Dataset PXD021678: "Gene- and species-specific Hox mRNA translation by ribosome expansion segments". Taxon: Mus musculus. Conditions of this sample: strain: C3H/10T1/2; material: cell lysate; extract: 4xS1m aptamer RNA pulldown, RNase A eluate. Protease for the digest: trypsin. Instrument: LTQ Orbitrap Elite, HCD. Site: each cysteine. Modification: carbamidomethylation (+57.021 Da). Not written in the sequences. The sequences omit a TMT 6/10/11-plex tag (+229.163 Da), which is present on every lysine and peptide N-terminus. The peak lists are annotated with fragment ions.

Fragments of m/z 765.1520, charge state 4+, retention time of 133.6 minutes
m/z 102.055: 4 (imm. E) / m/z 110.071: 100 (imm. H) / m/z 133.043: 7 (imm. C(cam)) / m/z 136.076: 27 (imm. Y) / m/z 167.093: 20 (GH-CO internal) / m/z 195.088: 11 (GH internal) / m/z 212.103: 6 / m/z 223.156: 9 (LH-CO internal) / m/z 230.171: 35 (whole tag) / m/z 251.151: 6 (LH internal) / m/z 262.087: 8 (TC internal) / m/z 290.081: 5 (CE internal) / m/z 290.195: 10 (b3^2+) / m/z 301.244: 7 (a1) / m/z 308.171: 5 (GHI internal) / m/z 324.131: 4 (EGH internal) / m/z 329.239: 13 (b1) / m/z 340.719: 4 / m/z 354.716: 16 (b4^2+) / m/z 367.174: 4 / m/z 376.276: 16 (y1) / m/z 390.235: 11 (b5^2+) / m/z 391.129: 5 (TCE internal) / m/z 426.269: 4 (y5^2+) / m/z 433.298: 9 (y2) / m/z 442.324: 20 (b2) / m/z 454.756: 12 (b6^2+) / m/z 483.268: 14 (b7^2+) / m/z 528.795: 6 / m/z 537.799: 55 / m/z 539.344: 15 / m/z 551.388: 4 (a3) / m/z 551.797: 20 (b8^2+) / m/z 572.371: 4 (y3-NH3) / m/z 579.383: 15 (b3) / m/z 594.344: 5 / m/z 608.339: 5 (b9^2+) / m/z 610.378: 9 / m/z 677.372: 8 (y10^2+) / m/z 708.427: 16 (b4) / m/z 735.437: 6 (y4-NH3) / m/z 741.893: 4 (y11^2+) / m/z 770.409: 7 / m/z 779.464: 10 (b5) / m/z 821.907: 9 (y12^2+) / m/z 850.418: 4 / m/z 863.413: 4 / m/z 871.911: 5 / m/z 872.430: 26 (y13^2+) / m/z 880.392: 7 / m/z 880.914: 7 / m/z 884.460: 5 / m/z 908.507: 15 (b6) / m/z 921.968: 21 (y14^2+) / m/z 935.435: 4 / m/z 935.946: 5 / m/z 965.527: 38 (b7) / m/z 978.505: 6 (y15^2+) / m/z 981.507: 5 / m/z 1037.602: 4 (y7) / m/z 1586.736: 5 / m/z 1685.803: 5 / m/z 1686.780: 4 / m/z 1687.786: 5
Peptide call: VLHEAEGHIVTCETNTGEVYRGK
Estimated probability: 0.99
Modifications: only the fixed ones
Molecular formula: C126[13C]8H215N35[15N]2O42S
Precursor mass error: +1.1 ppm
Intensity explained: 77%
Bonds covered: 17 of 22
Order taken from the database: T14-T16, G17-E18, V19-R21